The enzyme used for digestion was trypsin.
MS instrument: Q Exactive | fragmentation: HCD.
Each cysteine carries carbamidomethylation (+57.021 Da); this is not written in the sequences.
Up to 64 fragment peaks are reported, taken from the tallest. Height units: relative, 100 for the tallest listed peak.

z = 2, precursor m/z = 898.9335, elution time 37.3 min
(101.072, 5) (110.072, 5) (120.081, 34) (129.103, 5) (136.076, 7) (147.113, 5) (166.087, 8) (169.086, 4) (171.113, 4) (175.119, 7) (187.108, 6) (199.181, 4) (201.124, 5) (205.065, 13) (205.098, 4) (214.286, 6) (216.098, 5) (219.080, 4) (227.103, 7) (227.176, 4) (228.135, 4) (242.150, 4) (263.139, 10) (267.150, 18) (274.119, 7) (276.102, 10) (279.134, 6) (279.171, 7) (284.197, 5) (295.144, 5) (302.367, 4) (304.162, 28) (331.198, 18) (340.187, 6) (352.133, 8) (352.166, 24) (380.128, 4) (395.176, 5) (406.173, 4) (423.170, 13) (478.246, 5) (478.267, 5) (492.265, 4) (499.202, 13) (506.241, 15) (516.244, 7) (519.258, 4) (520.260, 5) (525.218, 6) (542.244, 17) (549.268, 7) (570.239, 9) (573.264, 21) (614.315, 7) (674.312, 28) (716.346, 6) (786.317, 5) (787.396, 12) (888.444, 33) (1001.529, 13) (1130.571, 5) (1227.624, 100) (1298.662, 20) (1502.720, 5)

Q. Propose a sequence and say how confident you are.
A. FFGM(ox)APEITITGPDER (prob. 0.99)

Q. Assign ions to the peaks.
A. 1227.624 (y11); 120.081 (immonium F); 888.444 (y8); 304.162 (y2); 674.312 (y6); 352.166 (b3); 573.264 (y5); 1298.662 (y12); 267.150 (a2); 542.244 (a5); 506.241 (b5-CH4SO); 499.202 (b4); 1001.529 (y9); 423.170 (internal FGM(ox)A); 205.065 (internal GM(ox)); 787.396 (y7); 276.102 (internal GM(ox)A); 570.239 (b5); 352.133 (internal FGM(ox)); 516.244 (y4); 227.103 (internal PE); 614.315 (y11++); 175.119 (y1); 340.187 (internal PEI); 1130.571 (y10); 295.144 (b2); 1502.720 (y14); 205.098 (internal FG); 219.080 (internal M(ox)A); 492.265 (y9-H2O++)